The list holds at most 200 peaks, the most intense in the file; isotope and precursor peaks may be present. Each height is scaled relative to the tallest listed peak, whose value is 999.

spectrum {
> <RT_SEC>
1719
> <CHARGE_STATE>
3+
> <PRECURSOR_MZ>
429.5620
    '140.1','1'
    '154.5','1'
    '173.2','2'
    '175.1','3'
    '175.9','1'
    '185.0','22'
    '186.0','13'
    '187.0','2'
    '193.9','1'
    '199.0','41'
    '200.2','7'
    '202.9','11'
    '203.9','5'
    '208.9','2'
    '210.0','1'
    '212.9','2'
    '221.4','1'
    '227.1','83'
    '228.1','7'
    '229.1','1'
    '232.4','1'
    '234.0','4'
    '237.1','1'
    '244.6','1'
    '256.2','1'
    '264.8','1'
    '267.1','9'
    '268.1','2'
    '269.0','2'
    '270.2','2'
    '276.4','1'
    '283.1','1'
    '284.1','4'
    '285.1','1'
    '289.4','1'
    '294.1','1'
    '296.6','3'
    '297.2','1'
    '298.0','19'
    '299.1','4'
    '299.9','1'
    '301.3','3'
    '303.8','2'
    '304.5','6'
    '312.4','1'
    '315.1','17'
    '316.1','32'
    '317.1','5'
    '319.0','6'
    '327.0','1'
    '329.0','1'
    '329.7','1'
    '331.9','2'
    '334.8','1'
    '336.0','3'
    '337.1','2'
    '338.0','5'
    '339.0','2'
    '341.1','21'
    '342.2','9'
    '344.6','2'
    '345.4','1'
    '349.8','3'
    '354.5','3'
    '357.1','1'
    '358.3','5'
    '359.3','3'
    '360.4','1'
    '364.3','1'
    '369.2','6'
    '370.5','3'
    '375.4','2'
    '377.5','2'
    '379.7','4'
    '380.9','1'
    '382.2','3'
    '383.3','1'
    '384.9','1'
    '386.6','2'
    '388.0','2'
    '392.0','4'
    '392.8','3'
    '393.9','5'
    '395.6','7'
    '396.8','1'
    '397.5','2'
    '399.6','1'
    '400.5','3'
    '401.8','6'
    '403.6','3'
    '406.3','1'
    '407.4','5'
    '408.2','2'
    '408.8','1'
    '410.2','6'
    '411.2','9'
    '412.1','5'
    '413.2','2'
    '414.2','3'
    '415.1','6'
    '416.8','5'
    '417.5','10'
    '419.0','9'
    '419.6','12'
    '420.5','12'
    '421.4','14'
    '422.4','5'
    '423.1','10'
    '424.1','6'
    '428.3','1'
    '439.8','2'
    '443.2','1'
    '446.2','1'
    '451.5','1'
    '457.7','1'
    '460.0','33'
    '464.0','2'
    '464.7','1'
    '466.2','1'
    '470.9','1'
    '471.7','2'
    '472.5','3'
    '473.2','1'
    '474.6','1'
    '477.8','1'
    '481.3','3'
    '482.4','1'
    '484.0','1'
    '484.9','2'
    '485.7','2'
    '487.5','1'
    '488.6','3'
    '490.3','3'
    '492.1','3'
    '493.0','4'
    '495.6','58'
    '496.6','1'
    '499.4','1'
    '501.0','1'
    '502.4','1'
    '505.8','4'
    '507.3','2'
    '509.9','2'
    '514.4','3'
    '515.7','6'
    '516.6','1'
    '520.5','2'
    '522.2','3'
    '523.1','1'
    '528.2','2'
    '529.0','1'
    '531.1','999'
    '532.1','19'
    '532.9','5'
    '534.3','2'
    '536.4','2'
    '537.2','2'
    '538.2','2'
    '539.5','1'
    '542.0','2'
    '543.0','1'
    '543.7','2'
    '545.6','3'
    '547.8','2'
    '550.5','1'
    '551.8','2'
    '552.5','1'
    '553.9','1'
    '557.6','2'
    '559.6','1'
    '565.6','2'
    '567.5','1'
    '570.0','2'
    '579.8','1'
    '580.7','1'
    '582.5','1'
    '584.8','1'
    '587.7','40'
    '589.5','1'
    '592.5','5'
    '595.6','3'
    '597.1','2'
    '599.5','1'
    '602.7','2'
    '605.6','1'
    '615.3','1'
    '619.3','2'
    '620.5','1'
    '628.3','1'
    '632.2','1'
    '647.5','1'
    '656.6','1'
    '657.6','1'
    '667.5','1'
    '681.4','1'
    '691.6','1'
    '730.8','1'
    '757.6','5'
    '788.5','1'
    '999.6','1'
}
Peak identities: y7++ (460.0) | y8++ (495.6) | y9++ (531.1) | y10++ (587.7) | b2+ (227.1) | a2+ (199.0) | a4+ (341.1)
Proposed sequence: LLAAAREEEER
Confidence: fairly high, 90%
Runners-up: none
Formula: C53H91N17O20; Calculated mass: 1285.6626 Da; Precursor mass error: +1.2 ppm; Share of listed intensity explained: 67%; Backbone bonds with an ion: 4 of 10; From protein: Trichohyalin, putative (Tb11.01.3320, Q383D0); Residues whose order the peaks leave open: A5-R11

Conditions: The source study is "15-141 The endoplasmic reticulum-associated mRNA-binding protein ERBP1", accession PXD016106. The sample under study is from Trypanosoma brucei. The study characterises the Trypanosoma brucei ER-associated mRNA-binding protein ERBP1. Proteins co-purifying with TAP-tagged ERBP1 from bloodstream-form cells were identified by LC-MS in three independent experiments, with TAP-GFP cell lines as control. The sample: material: bloodstream-form cells, affinity-purified protein complexes; extract: tandem affinity purification eluate. Digestion of the proteins employed trypsin. Mass spectrometer: LTQ Orbitrap. Fragmentation method: CID. Expect fragment mass errors of up to 0.5 m/z.